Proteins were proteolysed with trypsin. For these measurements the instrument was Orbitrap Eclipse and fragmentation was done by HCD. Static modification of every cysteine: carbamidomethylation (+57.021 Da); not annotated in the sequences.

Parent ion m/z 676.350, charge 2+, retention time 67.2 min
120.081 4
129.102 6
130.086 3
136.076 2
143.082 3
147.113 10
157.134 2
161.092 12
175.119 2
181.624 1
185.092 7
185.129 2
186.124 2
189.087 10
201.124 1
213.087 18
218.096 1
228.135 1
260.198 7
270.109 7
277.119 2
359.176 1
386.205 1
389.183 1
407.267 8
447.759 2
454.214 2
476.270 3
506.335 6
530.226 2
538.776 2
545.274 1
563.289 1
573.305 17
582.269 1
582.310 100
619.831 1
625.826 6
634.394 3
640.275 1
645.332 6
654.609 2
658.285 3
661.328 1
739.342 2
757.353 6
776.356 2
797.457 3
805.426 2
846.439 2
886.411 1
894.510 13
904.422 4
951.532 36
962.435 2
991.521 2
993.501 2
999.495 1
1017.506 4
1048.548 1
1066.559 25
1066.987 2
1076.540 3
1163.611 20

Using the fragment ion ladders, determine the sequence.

Given a precursor m/z of 676.350 and a charge of 2+, the neutral mass equals 1350.685 Da.

Reading the y ions from the C-terminus, with water plus a proton (19.018) as the start:
y1 147.113: +128.095 = K
y2 260.198: +113.085 = L/I
y3 407.267: +147.069 = F
y4 506.335: +99.068 = V
y5 634.394: +128.059 = Q
y6 797.457: +163.063 = Y
y7 894.510: +97.053 = P
y8 951.532: +57.022 = G
y9 1066.559: +115.027 = D
y10 1163.611: +97.052 = P
MH+ - last y ion: 188.08 = a gap consistent with G + M, or S + T

Putting the steps together: [188.08 Da]PDGPYQVFLK. This is not a full sequence. Any L could be I.

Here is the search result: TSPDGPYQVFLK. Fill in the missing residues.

- TS: calculated 188.080, observed 188.08
The peptide's calculated mass is 1350.682 Da.

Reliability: 0.99
What each peak is: 147.11 y1 +K; 260.20 y2 +L; 407.27 y3 +F; 506.34 y4 +V; 634.39 y5 +Q; 797.46 y6 +Y; 894.51 y7 +P; 447.76 y7^2; 951.53 y8 +G; 476.27 y8^2; 1066.56 y9 +D; 1163.61 y10 +P; 582.31 y10^2; 625.83 y11^2 +S; 189.09 b2 +TS; 129.10 y1-18; 130.09 y1-17; 1048.55 y9-18; 573.31 y10-18^2; 161.09 a2; 185.09 SP internal; 213.09 PD internal; 228.14 QV internal; 270.11 PDG internal; 389.18 PYQ internal; 530.23 PDGPY internal; 658.29 PDGPYQ internal; 120.08 immonium F; 136.08 immonium Y